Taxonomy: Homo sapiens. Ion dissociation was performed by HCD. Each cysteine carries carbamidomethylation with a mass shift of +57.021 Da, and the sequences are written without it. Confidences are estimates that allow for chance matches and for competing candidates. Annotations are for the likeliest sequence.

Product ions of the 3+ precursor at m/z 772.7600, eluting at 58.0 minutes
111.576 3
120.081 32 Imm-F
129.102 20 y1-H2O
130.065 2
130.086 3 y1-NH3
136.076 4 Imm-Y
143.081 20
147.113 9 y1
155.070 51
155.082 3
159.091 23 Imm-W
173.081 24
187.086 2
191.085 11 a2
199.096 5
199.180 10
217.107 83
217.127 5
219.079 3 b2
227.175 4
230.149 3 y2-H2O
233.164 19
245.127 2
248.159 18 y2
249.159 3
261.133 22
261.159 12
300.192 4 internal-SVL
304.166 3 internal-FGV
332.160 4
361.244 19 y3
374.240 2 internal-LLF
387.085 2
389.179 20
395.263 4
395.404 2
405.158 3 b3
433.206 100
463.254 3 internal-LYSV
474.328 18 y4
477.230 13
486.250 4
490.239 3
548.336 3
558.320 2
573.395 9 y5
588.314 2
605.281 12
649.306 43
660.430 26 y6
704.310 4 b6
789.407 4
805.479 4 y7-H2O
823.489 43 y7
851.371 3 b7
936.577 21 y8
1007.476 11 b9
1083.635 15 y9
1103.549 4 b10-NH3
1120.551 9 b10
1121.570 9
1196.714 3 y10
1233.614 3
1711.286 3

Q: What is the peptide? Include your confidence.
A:
  SMWGNKFGVLLFLYSVLLTK (90%)